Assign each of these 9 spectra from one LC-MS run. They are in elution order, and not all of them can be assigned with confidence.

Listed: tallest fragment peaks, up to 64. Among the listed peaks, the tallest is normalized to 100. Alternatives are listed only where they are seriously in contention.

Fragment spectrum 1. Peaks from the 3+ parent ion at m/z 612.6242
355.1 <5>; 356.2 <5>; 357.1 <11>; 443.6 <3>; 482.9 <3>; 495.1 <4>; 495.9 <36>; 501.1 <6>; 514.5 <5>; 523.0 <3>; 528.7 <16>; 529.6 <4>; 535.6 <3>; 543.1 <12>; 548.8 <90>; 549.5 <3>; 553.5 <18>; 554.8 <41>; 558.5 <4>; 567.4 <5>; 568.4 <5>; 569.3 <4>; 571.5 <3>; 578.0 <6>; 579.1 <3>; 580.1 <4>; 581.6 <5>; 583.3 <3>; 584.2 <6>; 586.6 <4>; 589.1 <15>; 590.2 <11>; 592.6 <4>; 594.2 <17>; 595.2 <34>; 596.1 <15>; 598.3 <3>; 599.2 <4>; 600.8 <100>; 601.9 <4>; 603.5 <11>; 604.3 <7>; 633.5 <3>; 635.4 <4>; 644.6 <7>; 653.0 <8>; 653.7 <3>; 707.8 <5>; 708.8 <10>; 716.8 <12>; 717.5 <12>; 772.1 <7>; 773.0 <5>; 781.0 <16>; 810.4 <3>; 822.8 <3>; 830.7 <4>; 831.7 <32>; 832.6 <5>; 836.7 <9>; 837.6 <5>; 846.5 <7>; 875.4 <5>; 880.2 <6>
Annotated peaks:
y5 635.4
y8++ 495.9
y9++ 553.5
y10++ 589.1
y11++ 653.0
y14++ 831.7
y14+++ 554.8
b8 846.5
b14++ or y13++ 781.0
Best match: SSTQQQAN(+0.98)NKLTEEEK (moderate) / SSTQQQANN(+0.98)KLTEEEK (very low)
The site of the modification is ambiguous.

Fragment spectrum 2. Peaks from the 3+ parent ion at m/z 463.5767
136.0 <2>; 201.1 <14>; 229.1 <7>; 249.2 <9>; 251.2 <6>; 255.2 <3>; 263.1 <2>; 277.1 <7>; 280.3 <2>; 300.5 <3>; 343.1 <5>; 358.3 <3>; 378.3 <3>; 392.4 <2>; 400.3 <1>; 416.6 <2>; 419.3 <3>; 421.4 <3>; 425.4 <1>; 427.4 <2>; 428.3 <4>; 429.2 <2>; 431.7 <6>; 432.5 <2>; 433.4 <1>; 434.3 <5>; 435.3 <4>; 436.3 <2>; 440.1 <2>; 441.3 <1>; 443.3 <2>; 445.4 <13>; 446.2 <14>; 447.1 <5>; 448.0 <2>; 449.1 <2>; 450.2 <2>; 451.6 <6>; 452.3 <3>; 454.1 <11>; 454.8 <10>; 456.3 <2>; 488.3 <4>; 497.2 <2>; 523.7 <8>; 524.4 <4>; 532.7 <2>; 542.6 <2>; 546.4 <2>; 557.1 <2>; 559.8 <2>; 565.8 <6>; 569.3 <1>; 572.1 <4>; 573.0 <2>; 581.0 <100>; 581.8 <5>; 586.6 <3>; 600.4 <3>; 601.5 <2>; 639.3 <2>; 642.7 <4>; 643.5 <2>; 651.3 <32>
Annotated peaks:
y5 600.4
y7++ 431.7
y9++ 523.7
y10++ 581.0
b2 229.1
b3 343.1
b4 456.3
a2 201.1
y5 M+1 601.5
Best match: DINIAFN(+0.98)NKPNK (moderate) / DINIAFNN(+0.98)KPNK (very low) / DINIAFNNKPN(+0.98)K (very low)
The site of the modification is ambiguous.

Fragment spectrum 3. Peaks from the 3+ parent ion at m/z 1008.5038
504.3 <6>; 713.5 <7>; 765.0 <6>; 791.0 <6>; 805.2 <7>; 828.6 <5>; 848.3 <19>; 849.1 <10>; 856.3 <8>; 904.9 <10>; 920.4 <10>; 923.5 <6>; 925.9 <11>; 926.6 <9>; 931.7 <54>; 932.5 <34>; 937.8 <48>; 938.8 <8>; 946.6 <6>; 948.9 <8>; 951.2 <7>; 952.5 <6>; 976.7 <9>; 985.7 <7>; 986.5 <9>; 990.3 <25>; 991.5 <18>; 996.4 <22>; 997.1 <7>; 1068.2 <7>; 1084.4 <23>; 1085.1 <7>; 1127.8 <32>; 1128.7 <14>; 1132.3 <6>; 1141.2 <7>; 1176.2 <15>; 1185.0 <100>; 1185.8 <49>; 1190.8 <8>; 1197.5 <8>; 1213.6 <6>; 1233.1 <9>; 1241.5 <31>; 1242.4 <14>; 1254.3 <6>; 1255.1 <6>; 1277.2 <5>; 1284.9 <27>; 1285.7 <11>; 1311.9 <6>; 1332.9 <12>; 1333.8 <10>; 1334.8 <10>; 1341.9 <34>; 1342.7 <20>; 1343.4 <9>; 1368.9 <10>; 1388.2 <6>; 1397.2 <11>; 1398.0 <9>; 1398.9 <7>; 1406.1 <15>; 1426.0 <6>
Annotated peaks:
y14++ 805.2
y15++ 848.3
y16++ 904.9
y17++ 948.9
y20++ 1084.4
y21++ 1127.8
y22++ 1185.0
y23++ 1241.5
y25++ 1341.9
y26++ 1406.1
b8 856.3
b15++ 765.0
y8-NH3 920.4
y22-H2O++ 1176.2
y26-H2O++ 1397.2
b19-H2O++ 985.7
y26+++ or y8 937.8
Best match: LVQNSINSGNTSISLDESKVYEAPN(+0.98)NTK (low) / LVQNSINSGNTSISLDESKVYEAPNN(+0.98)TK (low)

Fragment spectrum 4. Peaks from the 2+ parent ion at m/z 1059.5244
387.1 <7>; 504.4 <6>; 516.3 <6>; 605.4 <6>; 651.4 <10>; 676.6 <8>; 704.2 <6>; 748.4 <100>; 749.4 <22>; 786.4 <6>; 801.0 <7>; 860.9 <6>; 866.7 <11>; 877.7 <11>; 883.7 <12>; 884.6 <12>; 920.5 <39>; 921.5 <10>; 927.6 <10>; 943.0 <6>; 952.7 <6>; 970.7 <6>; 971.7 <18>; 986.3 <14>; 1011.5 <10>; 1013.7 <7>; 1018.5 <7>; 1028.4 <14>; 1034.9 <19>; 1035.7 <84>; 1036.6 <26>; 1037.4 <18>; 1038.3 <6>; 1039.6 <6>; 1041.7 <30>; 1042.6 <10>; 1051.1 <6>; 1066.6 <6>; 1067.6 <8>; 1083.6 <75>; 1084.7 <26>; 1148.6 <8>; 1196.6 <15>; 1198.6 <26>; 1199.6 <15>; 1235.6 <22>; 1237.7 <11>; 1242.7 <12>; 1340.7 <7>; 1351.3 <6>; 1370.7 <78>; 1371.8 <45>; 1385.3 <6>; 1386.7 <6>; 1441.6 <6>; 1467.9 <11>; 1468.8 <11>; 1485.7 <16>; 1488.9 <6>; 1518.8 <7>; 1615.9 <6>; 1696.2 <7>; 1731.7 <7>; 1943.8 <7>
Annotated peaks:
y3 387.1
y4 516.3
y7 786.4
y8 883.7
y9 970.7
y10 1083.6
y11 1198.6
y13 1370.7
y14 1485.7
b4 504.4
b6 748.4
b8 920.5
b9 1035.7
b10 1148.6
b11 1235.6
b14 1488.9
b16 1731.7
b18 1943.8
y9-H2O 952.7
y10-NH3 1066.6
y14-NH3 1468.8
y17-H2O++ 927.6
b9-NH3 1018.5
a5 605.4
b16++ or y8-NH3 866.7
b6 M+1 749.4
b8 M+1 921.5
b9 M+1 1036.6
y10 M+1 1084.7
y11 M+1 1199.6
y13 M+1 1371.8
Best match: VFTREN(+0.98)GDDLSPGVNELVR (very high)

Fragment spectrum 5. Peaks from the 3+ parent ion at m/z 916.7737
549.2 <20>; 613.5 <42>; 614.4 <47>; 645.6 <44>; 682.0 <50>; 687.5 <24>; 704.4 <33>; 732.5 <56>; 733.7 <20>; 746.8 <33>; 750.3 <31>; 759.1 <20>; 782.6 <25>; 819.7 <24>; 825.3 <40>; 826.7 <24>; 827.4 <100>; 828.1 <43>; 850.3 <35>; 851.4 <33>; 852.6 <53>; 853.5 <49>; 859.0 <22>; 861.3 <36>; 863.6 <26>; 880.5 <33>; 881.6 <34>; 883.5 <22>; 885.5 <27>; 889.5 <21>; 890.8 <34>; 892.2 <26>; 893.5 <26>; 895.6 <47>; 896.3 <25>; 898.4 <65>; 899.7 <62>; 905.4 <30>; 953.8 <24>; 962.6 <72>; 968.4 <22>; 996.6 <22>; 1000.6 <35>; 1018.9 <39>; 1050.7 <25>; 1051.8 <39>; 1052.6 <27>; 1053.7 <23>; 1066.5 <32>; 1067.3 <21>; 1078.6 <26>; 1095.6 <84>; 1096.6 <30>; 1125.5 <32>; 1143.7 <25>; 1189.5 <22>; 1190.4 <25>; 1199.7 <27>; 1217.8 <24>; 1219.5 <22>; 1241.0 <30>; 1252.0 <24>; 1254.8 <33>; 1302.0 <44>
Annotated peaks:
y6 645.6
y7 732.5
y8 895.6
y9 996.6
y10 1125.5
y11 1254.8
y15++ 827.4
y18++ 962.6
y19++ 1018.9
b4 549.2
b9 1095.6
b22++ 1252.0
b23++ 1302.0
b9-NH3 1078.6
y7 M+1 733.7
b9 M+1 1096.6
Best match: YQQEYLGNVN(+0.98)GQVEETYSGQTIVK (moderate) / YQQEYLGNVNGQ(+0.98)VEETYSGQTIVK (very low)
The site of the modification is ambiguous.

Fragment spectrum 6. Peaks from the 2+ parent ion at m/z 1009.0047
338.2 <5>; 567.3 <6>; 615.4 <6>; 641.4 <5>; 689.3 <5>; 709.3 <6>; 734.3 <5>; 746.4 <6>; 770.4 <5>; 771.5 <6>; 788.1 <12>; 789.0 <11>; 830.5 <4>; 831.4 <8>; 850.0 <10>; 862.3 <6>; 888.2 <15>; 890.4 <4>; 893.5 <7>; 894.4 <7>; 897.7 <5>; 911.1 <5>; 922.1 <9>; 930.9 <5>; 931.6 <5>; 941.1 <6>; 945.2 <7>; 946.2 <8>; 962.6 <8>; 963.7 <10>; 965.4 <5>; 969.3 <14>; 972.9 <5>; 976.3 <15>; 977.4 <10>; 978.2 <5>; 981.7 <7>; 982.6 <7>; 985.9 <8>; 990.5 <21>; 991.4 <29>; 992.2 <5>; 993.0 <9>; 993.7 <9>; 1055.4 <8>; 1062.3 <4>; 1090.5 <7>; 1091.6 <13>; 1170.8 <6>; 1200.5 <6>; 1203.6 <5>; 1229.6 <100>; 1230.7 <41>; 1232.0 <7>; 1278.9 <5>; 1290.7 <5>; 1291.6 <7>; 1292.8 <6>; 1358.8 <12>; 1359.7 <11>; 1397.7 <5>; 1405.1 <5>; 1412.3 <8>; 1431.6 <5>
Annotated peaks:
y7 734.3
y9 962.6
y12 1229.6
y12++ 615.4
y13 1358.8
y16++ 831.4
y17++ 888.2
b7 788.1
b10 1055.4
y8-NH3 830.5
b3-H2O 338.2
b6-H2O 641.4
b7-H2O 770.4
b7-NH3 771.5
y12 M+1 1230.7
y13 M+1 1359.7
Best match: EIIN(+0.98)STEPGLDIQVGSTDK (high)

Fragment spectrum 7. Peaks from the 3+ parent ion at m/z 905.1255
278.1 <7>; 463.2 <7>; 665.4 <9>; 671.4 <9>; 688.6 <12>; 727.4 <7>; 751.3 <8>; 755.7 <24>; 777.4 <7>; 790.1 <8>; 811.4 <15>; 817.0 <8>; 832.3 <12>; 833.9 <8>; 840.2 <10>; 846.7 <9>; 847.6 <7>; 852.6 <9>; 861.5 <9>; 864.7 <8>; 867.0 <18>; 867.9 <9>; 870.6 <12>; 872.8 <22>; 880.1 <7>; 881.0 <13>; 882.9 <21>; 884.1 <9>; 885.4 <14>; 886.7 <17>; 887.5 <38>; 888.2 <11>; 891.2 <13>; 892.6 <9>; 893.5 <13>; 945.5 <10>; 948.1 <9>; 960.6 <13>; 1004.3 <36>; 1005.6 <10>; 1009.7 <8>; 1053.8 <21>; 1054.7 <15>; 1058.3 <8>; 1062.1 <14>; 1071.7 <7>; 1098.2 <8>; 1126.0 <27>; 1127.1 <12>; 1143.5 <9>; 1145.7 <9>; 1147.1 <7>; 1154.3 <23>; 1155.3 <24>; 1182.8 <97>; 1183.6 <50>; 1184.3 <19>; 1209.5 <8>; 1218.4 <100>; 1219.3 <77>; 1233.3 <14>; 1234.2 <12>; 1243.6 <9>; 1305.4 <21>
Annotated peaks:
y6 688.6
y10 1143.5
y15++ 811.4
y19++ 1004.3
y22++ 1126.0
y22+++ 751.3
y24++ 1182.8
y25++ 1218.4
b2 278.1
b5 463.2
y6-NH3 671.4
y23-H2O++ 1145.7
Best match: NYAGGGSVSSVIYGNSGDKPN(+0.98)ISIEVK (low) / NYAGGGSVSSVIYGNSGDKPNISIEVK at M+1 (very low) / NYAGGGSVSSVIYGN(+0.98)SGDKPNISIEVK (very low)
Deamidation and a 13C precursor both add about 1 Da.

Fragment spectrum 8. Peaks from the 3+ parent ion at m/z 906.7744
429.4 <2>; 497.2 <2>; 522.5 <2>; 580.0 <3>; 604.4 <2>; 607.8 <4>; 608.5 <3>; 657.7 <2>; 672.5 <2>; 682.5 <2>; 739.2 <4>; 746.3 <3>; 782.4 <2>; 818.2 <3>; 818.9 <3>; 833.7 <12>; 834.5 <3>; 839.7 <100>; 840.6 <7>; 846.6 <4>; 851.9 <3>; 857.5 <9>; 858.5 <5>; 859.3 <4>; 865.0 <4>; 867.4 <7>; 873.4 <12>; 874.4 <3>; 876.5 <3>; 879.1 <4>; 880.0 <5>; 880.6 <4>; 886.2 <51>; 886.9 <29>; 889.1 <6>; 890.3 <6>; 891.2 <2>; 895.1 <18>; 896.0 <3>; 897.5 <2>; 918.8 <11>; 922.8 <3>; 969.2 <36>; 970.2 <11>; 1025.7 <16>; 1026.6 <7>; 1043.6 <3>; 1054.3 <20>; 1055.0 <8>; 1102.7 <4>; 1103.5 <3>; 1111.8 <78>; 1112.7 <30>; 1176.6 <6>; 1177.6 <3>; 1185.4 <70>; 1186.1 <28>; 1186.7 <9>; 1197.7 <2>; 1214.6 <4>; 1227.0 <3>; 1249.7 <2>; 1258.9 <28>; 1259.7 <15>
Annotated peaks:
y5 604.4
y8 857.5
y9 1043.6
y11 1214.6
y15++ 846.6
y17++ 918.8
y18++ 969.2
y19++ 1025.7
y20++ 1054.3
y21++ 1111.8
y22++ 1185.4
y23++ 1258.9
y23+++ 839.7
y24+++ 873.4
b4 497.2
b7 782.4
y23-H2O+++ or y23-NH3+++ 833.7
y8 M+1 858.5
Best match: TTM(+15.99)FN(+0.98)GLTGSSQYVGNWPGVTVEKK (high)

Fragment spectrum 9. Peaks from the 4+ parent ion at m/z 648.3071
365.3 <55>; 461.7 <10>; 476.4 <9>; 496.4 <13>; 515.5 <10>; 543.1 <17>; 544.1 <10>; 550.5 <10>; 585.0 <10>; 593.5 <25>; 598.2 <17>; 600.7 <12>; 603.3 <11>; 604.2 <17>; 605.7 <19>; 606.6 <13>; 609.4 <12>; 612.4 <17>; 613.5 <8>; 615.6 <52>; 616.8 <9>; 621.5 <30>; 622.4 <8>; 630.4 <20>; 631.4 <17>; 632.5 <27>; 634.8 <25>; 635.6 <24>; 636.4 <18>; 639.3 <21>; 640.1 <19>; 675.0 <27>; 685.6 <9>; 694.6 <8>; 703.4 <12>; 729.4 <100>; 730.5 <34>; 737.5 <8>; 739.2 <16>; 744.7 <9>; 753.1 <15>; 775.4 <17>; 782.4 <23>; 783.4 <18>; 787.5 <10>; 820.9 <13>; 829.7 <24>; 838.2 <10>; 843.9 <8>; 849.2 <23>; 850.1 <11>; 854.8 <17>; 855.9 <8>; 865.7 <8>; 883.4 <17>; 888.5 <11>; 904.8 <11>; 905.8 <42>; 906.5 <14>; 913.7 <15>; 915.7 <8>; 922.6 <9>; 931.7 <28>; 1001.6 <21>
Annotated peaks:
y4 476.4
y6 632.5
y7 729.4
y7++ 365.3
y8 915.7
y12++ 675.0
y13++ 739.2
y16++ 854.8
b5 612.4
b8 883.4
b13++ 703.4
b14++ 753.1
b17++ 931.7
b7 or y14++ 782.4
b5 M+1 613.5
y7 M+1 730.5
Best match: TTM(+15.99)FN(+0.98)GLTGSSQYVGNWPGVTVEK (high)

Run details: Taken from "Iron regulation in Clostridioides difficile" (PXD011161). Source species: Clostridioides difficile 050-P50-2011. Sample details: material: cells (cytoplasmic proteome); genotype: wild type; treatment: low iron; dose: 0.2 µM iron; time: exponential growth phase; medium: Clostridium difficile minimal medium (CDMM). Digestion: trypsin. Peptides were fragmented with CID and the spectra were recorded on LTQ Orbitrap Elite. Fragments were measured at unit resolution, so match them within 0.5 m/z.